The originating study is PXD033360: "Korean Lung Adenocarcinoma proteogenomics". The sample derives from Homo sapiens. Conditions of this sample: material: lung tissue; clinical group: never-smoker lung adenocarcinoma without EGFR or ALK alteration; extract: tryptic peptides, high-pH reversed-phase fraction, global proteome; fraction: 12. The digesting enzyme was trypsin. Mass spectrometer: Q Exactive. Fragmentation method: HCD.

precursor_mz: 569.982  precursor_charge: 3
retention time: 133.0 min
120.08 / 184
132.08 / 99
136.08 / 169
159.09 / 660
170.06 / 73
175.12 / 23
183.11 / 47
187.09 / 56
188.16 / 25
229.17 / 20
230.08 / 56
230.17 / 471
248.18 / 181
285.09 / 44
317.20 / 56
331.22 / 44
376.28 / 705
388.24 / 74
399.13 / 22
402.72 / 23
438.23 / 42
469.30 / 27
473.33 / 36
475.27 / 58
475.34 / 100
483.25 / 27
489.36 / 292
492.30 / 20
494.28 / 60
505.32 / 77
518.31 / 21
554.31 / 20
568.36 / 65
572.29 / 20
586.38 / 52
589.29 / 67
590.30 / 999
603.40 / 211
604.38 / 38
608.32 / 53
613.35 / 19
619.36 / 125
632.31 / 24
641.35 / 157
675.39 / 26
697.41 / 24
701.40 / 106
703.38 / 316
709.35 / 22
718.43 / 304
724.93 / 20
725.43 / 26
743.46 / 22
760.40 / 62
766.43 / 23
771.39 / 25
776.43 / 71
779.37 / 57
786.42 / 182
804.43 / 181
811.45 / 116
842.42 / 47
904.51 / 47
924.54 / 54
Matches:
1. (tmt)-SASDLTWDNLK(tmt) (confidence 99%)
Chemical formula: C70[13C]8H124N16[15N]2O24
Monoisotopic mass: 1706.9245 Da
Explained intensity: 67%
Backbone bonds with an ion: 10 of 10
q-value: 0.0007
Source protein: Serotransferrin (TF, P02787)
Measured neutral mass: 1706.924 Da
Residues the ladder does not order: none
Assigned peaks: imm. W = 159.09, int DN = 230.08, whole tag = 230.17, b1+ = 317.20, y1+ = 376.28, b2+ = 388.24, b3+ = 475.27, y2+ = 489.36, y6-H2O++ = 494.28, b4-H2O+ = 572.29, y3-NH3+ = 586.38, b4+ = 590.30, y3+ = 603.40, a5+ = 675.39, y4-NH3+ = 701.40, b5+ = 703.38, y4+ = 718.43, a6+ = 776.43, b6-H2O+ = 786.42, b6+ = 804.43, y5+ = 904.51